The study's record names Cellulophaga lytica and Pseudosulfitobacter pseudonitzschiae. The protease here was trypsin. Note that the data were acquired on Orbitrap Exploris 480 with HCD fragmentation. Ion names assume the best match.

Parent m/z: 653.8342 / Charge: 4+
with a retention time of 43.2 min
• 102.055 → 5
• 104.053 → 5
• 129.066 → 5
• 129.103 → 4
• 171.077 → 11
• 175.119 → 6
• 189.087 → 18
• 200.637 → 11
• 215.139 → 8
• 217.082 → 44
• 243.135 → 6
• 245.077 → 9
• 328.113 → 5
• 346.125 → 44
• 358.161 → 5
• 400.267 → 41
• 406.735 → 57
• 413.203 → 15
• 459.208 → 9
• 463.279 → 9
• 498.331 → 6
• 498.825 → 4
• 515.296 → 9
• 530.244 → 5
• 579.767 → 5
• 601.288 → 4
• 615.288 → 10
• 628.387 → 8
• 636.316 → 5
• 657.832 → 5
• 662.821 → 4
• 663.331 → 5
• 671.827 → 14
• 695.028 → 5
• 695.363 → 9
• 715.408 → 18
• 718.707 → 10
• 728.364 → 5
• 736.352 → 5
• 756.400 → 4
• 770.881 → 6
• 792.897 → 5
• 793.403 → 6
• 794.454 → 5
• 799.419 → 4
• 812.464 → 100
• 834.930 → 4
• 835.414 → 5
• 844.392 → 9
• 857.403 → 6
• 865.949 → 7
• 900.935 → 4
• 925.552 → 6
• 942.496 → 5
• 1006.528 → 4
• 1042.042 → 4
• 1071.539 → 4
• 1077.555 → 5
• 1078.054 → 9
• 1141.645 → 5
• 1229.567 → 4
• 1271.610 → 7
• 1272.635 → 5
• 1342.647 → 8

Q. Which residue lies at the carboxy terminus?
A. Arginine, R.

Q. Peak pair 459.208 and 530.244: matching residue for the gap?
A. The gap comes to 71.036. The residue that fits is alanine (A), residue mass 71.037.

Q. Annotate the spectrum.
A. 175.119 (y1), 400.267 (y3), 200.637 (y3++), 515.296 (y4), 628.387 (y5), 715.408 (y6), 812.464 (y7), 406.735 (y7++), 925.552 (y8), 463.279 (y8++), 770.881 (y13++), 834.930 (y14++), 1006.528 (y17++), 1042.042 (y18++), 695.028 (y18+++), 1077.555 (y19++), 718.707 (y19+++), 756.400 (y20+++), 799.419 (y21+++), 217.082 (b2), 346.125 (b3), 459.208 (b4), 530.244 (b5), 601.288 (b6), 736.352 (b13++), 844.392 (b15++), 900.935 (b16++), 794.454 (y7-H2O), 328.113 (b3-H2O), 189.087 (a2), 215.139 (int. TI), 243.135 (int. EL), 245.077 (int. DE), 358.161 (int. DEL), 413.203 (int. PSLD), 102.055 (imm(E)), 104.053 (imm(M)), 695.363 (y18+++ isotope), 1078.054 (y19++ isotope)

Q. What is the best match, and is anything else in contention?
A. TDELAAETIKHMMSELPSLDPKR 99%

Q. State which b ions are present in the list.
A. b2, b3, b4, b5, b6, b13, b15 and b16.

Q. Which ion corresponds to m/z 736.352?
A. m/z 736.352 represents b13++, namely the first 13 residues (TDELAAETIKHMM), charge 2+.